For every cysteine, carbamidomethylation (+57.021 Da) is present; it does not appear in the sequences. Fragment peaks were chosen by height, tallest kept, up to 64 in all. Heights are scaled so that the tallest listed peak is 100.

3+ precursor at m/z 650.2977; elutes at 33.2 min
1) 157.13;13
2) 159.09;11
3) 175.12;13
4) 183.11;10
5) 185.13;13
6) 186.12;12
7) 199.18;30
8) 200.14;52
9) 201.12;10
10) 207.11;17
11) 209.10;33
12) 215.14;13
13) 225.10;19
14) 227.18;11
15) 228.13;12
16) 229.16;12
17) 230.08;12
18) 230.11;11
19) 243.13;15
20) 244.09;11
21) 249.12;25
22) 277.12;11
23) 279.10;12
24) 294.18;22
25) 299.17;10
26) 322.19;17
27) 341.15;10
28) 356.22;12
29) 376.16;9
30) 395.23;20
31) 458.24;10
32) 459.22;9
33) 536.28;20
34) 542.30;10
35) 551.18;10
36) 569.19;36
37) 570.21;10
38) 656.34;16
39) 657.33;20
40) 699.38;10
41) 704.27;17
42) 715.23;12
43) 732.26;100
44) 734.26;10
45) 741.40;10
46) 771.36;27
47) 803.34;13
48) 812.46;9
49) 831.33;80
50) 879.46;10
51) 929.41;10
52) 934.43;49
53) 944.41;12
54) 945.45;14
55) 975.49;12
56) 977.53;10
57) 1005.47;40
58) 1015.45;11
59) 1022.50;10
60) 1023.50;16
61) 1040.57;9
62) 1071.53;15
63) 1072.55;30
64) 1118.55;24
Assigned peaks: 294.18 = y2; 395.23 = y3; 542.30 = y4; 656.34 = y5; 771.36 = y6; 934.43 = y7; 1005.47 = y8; 1118.55 = y9; 225.10 = b2; 569.19 = b5; 732.26 = b6; 831.33 = b7; 944.41 = b8; 1015.45 = b9; 551.18 = b5-H2O; 715.23 = b6-NH3; 704.27 = a6; 157.13 = int(LA-CO); 185.13 = int(LA); 230.08 = int(ND); 249.12 = int(FT); 279.10 = int(DY)
Best hit: SHNDDYVLAYDNFTFK (very high)
Modifications: none
Share of listed intensity explained: 49%
Bond coverage: 11 of 15
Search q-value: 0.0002
Neutral mass: 1947.871 Da
Order not shown by the fragments: S1-H2, N3-D5, F15-K16

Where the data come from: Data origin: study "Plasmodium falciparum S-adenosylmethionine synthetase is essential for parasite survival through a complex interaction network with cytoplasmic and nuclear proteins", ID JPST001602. Conditions of this sample: organism: Plasmodium falciparum; strain: NF54; extract: streptavidin pull-down of biotinylated proteins; method: nanoLC-MS/MS Orbitrap Exploris 480 DDA positive mode. Digest: trypsin. Fragmentation was done with HCD.